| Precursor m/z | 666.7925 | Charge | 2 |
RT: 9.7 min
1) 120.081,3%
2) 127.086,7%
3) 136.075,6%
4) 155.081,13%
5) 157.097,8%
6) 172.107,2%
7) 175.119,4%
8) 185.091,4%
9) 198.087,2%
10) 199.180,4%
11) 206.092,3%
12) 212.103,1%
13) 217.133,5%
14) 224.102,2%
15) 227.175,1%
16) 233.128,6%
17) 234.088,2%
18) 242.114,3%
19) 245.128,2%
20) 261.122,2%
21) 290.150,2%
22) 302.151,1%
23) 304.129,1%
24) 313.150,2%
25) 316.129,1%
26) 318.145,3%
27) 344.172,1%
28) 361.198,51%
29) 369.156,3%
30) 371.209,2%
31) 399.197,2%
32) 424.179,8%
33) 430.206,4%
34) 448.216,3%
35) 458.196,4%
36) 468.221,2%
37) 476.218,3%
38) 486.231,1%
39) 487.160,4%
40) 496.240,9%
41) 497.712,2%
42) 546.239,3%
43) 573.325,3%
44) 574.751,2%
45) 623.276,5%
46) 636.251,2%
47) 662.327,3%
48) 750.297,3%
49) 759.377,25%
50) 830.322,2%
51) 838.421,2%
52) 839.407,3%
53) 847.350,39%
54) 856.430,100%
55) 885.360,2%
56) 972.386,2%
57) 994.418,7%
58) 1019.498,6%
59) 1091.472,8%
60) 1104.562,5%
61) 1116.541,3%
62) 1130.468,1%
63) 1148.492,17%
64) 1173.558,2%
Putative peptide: SPGPFPNC[+57.0215]DWR, 99%
Modified residues: carbamidomethylation on C8
Elemental formula: C59H81N17O17S
Monoisotopic mass: 1331.5717 Da
Cleavages seen: 9 of 10
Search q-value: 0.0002
Peak identities: 120.081 (Imm-F); 127.086 (internal-PG-CO); 155.081 (internal-PG); 157.097 (a2); 175.119 (y1); 185.091 (b2); 212.103 (internal-PN); 217.133 (internal-PF-CO); 224.102 (b3-H2O); 242.114 (b3); 245.128 (internal-PF); 302.151 (internal-GPF); 344.172 (y2-NH3); 361.198 (y2); 424.179 (y6 2+); 468.221 (b5-H2O); 486.231 (b5); 487.160 (internal-PNC[+57.0215]D); 497.712 (y7 2+); 546.239 (y8 2+); 574.751 (y9 2+); 623.276 (y10 2+); 636.251 (y4); 750.297 (y5); 830.322 (y6-NH3); 847.350 (y6); 972.386 (b9); 994.418 (y7); 1091.472 (y8); 1148.492 (y9)
Probable co-eluting peptide: GTGPYPPSVDWR (2+), giving 313.150 (b4); 662.327 (y5); 759.377 (y6); 856.430 (y7); 1019.498 (y8); 1116.541 (y9)

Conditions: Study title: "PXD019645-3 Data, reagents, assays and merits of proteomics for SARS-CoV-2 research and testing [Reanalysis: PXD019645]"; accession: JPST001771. Recorded for this sample: material: cells. The protease used was trypsin. Instrument: Orbitrap Fusion Lumos.